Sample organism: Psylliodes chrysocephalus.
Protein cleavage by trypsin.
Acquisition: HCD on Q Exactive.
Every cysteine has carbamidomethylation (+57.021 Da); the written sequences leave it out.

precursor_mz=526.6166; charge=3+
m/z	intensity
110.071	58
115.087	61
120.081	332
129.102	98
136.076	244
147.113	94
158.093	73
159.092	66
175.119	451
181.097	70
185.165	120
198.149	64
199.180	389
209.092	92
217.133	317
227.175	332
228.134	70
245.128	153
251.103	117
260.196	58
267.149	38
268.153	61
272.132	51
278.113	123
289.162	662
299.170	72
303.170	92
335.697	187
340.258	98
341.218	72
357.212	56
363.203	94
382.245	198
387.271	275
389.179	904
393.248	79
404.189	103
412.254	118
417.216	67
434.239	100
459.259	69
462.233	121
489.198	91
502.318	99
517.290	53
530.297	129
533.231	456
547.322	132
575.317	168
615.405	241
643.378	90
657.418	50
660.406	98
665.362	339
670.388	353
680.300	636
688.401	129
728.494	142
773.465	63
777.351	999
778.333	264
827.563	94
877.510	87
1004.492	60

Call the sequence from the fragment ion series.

The precursor sits at m/z 526.6166 with charge 3+, so the neutral mass is 1576.828 Da.

The y-ion series, read from the C-terminus, with a start of 19.018 (water plus a proton):
y1 175.119: +156.101 = R
y2 289.162: +114.043 = N
y3 404.189: +115.027 = D
y4 533.231: +129.042 = E
y5 680.300: +147.069 = F
y6 777.351: +97.051 = P
Taking the last y ion from MH+ leaves 800.48 = an open gap

b ladder, read from the N-terminal end, beginning with a proton (1.007):
b2 227.175: +226.168 = possibly L/I + L/I
b3 340.258: +113.083 = L/I
b? 688.401: +348.143 = an open gap

The complement of y 777.351 lies 113.09 from b 688.401: L/I

Sequence with mass gaps: (226.168 Da)L(348.143 Da)LPFEDNR. Leu and Ile weigh the same, so both are written L.

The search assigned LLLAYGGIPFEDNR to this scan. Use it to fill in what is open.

Gap 226.168 -> LL (226.168)
Gap 348.143 -> AYGG (348.143)
Peptide mass: 1576.825 Da (calculated).

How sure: confident, 99%
Explained peaks: 120.081 (imm(F)) | 136.076 (imm(Y)) | 158.093 (y1-NH3) | 175.119 (y1) | 199.180 (a2) | 217.133 (internal PF-CO) | 227.175 (b2) | 228.134 (internal GGI) | 245.128 (internal PF) | 272.132 (y2-NH3) | 278.113 (internal YGG) | 289.162 (y2) | 340.258 (b3) | 389.179 (y6++) | 404.189 (y3) | 489.198 (internal PFED) | 533.231 (y4) | 660.406 (a7) | 670.388 (b7-H2O) | 680.300 (y5) | 688.401 (b7) | 777.351 (y6)